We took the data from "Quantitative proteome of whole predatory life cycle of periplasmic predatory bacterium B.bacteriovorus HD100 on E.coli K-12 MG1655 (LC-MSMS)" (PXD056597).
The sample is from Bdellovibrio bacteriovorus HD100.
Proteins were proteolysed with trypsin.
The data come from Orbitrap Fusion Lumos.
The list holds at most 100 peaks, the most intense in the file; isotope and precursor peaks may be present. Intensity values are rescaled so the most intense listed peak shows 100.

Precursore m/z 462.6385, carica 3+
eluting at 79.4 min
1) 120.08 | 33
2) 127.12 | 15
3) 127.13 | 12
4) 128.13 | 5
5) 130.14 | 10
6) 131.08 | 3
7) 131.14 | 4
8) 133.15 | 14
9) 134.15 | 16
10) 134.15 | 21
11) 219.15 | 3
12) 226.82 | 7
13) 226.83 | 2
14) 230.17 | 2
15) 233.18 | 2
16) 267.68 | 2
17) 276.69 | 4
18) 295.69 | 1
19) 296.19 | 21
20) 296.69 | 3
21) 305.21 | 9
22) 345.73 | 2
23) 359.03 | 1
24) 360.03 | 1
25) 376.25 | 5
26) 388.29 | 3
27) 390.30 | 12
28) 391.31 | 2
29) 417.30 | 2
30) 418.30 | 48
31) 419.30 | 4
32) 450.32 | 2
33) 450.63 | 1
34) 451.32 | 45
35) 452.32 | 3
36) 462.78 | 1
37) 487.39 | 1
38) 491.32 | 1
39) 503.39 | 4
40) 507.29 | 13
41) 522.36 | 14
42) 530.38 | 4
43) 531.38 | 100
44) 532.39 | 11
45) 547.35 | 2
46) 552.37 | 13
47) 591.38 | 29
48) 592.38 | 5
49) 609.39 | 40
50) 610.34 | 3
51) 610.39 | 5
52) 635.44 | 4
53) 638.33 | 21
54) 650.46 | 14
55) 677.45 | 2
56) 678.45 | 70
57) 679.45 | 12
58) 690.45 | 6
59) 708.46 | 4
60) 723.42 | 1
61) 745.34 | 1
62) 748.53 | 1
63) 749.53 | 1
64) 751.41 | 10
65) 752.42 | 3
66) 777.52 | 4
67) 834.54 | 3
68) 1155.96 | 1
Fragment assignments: 451.32 y1, 552.37 y2, 276.69 y2^2, 609.39 y3, 708.46 y4, 418.30 b1, 531.38 b2, 678.45 b3, 777.52 b4, 834.54 b5, 267.68 y2-H2O^2, 591.38 y3-H2O, 296.19 y3-H2O^2, 690.45 y4-H2O, 345.73 y4-H2O^2, 390.30 a1, 503.39 a2, 650.46 a3, 749.53 a4, 120.08 immonium F, 305.21 whole tag, 127.12 reporter ion, 127.13 reporter ion, 128.13 reporter ion, 130.14 reporter ion, 131.14 reporter ion, 133.15 reporter ion, 134.15 reporter ion, 134.15 reporter ion, 296.69 y3-H2O^2 isotope, 391.31 a1 isotope, 419.30 b1 isotope, 452.32 y1 isotope, 532.39 b2 isotope, 592.38 y3-H2O isotope, 610.39 y3 isotope, 679.45 b3 isotope
Sequence: [+304.2071]-LIFVGTK[+304.2071]
Confidence: 50%
Also possible: [+304.2071]-ILFVGTK[+304.2071] [50%]
The sequence fits with Ile and with Leu.
Probably mixed in: [+304.2071]-AMMLLAK[+304.2071] (3+, m/z 462.62): 507.29 b2, 522.36 y2, 635.44 y3, 638.33 b3, 748.53 y4, 751.41 b4